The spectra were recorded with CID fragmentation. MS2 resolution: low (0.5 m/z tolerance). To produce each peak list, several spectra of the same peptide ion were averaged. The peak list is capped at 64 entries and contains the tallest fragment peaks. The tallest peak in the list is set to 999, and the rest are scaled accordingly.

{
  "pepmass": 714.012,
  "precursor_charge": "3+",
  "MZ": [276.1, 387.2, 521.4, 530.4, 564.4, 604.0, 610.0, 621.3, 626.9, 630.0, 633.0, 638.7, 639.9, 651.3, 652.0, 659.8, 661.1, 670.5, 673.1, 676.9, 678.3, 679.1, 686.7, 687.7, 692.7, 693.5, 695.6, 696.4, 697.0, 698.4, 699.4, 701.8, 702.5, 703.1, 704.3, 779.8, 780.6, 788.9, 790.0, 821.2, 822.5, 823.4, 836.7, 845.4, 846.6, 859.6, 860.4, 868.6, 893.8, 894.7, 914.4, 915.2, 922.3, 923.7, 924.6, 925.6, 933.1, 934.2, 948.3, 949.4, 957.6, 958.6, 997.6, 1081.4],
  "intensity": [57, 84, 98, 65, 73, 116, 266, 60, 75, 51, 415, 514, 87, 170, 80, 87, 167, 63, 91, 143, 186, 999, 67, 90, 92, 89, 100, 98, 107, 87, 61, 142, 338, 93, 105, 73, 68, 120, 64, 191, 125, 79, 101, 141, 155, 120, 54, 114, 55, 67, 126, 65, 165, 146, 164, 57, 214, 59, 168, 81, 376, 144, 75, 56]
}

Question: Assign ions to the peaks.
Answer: y(2)+ +EK = 276.1 | y(5)+ +TDE = 621.3 | y(7)+ +IS = 821.2 | y(8)+ +T = 922.3 | y(9)++ +H = 530.4 | y(11)++ +MQ = 659.8 | y(13)++ +EE = 788.9 | y(14)++ +L = 845.4 | y(15)++ +H = 914.4 | y(16)++ +S = 957.6 | y(16)+++ = 638.7 | b(5)+ = 564.4 | b(7)+ +EE = 822.5 | b(9)+ +MQ = 1081.4 | b(15)++ = 868.6 | b(16)++ +E = 933.1 | b(17)++ +E = 997.6 | y(13)-H2O++ = 779.8 | b(7)+ 13C = 823.4

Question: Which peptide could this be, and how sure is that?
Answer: LLSHLEEMQHTISTDEEK - 99%

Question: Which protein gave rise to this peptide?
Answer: Rho guanine nucleotide exchange factor 1 (Arhgef1, Q9Z1I6), residues 195 to 212.

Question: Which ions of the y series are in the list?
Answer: y2, y5, y7, y8, y9, y11, y13, y14, y15 and y16.